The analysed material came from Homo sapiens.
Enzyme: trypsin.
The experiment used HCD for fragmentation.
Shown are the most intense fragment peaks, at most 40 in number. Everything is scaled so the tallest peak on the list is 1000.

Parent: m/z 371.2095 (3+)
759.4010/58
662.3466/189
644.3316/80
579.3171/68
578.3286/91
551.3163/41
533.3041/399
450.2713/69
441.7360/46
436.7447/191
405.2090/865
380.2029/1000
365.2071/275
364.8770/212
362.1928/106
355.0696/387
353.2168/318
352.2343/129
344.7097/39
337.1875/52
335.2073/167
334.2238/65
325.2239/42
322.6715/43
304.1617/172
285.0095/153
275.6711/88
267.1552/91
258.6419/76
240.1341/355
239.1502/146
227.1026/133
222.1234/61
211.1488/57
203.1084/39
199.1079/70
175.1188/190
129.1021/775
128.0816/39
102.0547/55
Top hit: (-17.03)-QKLPEKTER, 0.99
Monoisotopic mass: 1110.6033 Da
Explained intensity: 68%
Cleavages seen: 7 of 8
Protein match: Butyrophilin subfamily 1 member A1 (BTN1A1, Q13410)
Residues: 332-340
Taxon: Homo sapiens
Order not shown by the fragments: Q1-K2
Assignments:
759.4010/58 (y6)
662.3466/189 (y5)
644.3316/80 (y5-18)
579.3171/68 (b5)
578.3286/91 (none)
551.3163/41 (a5)
533.3041/399 (y4)
450.2713/69 (b4)
441.7360/46 (none)
436.7447/191 (y7(2+))
405.2090/865 (y3)
380.2029/1000 (y6(2+))
365.2071/275 (prec-18(3+))
364.8770/212 (none)
362.1928/106 (none)
355.0696/387 (none)
353.2168/318 (b3)
352.2343/129 (none)
344.7097/39 (none)
337.1875/52 (none)
335.2073/167 (b3-18)
334.2238/65 (none)
325.2239/42 (a3)
322.6715/43 (y5-18(2+))
304.1617/172 (y2)
285.0095/153 (none)
275.6711/88 (none)
267.1552/91 (y4(2+))
258.6419/76 (y4-17(2+))
240.1341/355 (b2)
239.1502/146 (none)
227.1026/133 (int PE)
222.1234/61 (b2-18)
211.1488/57 (none)
203.1084/39 (y3(2+))
199.1079/70 (int PE-28)
175.1188/190 (y1)
129.1021/775 (none)
128.0816/39 (none)
102.0547/55 (Imm-E)